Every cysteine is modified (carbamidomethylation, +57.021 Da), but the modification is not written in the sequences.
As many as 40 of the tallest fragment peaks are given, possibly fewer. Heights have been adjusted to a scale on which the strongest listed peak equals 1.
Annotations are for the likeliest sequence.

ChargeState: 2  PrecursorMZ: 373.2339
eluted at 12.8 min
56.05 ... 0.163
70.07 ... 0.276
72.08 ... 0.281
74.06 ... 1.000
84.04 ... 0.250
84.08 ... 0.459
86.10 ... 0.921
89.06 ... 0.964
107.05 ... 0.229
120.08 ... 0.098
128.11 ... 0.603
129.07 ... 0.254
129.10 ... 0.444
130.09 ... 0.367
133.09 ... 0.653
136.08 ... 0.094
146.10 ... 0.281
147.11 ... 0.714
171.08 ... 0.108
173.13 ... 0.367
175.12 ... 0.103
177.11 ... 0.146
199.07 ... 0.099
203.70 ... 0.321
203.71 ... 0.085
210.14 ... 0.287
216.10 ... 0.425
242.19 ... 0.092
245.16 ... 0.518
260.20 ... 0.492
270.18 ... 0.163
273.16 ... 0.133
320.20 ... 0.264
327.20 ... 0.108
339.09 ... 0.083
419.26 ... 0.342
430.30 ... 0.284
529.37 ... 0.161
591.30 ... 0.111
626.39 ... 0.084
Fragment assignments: 74.06 (a1); 86.10 (imm L/I); 147.11 (y1); 260.20 (y2); 84.08 (imm K-NH3); 129.10 (y1-H2O); 216.10 (b2); 130.09 (y1-NH3); 430.30 (y4); 72.08 (imm V); 270.18 (internal VGI); 529.37 (y5); 199.07 (b2-NH3); 242.19 (y2-H2O); 626.39 (y6-NH3)
Rank 1: TNVGILK at M+1, 85%
Modified residues: none; Explained intensity: 47%; Bond coverage: 4 of 6

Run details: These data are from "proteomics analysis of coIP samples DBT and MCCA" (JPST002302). Source organism: Mus musculus. Conditions of this sample: treatment: IgG control pull-down. The enzyme used for digestion was trypsin. Acquisition: HCD on Q Exactive.